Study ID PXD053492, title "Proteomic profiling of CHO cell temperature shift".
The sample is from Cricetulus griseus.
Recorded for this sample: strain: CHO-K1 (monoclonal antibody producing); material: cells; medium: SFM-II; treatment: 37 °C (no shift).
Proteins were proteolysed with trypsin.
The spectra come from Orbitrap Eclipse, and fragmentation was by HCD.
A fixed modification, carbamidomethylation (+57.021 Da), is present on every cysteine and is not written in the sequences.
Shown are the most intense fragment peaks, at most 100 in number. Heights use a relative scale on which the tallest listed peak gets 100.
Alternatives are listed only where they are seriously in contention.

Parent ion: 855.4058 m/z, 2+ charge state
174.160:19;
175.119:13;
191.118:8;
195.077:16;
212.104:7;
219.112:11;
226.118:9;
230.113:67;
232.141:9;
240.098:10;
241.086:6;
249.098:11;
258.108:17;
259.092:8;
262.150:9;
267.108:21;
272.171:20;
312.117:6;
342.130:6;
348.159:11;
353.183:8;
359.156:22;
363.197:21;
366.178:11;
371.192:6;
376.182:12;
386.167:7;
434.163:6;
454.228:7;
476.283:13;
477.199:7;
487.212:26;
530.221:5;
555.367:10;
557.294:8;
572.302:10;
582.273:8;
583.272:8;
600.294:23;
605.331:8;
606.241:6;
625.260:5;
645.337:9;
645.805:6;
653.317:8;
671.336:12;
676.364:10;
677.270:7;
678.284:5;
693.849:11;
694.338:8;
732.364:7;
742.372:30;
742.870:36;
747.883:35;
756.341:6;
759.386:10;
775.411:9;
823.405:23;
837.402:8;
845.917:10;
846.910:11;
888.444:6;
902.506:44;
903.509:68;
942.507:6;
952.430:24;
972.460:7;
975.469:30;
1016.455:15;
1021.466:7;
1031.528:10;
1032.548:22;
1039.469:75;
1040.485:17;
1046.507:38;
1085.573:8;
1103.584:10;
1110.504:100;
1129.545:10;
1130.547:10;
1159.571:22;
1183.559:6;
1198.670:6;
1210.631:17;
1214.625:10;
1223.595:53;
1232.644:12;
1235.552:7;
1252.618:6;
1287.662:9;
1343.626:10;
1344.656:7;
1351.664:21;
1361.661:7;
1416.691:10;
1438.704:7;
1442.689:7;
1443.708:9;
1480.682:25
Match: TQEQLASEM[+15.9949]AELTSR (0.99)
Backbone bonds with an ion: 13 of 14 | Order not fixed by the main ion series: T1-Q2
Annotation: {"1110.50": "y(10)", "1039.47": "y(9)", "230.11": "b(2)", "1223.60": "y(11)", "1046.51": "y(10)-CH4SO", "975.47": "y(9)-CH4SO", "487.21": "b(4)", "1480.68": "y(13)", "952.43": "y(8)", "823.41": "y(7)", "600.29": "b(5)", "359.16": "b(3)", "1351.66": "y(12)", "363.20": "y(3)", "476.28": "y(4)", "175.12": "y(1)", "671.34": "b(6)", "676.36": "y(6)", "572.30": "a(5)", "1416.69": "y(13)-CH4SO", "262.15": "y(2)", "583.27": "b(5)-NH3", "353.18": "int EQL-H2O", "653.32": "b(6)-H2O", "605.33": "y(5)", "1021.47": "y(9)-H2O", "386.17": "int QEQ", "212.10": "b(2)-H2O", "371.19": "int EQL", "888.44": "y(8)-CH4SO", "342.13": "b(3)-NH3"}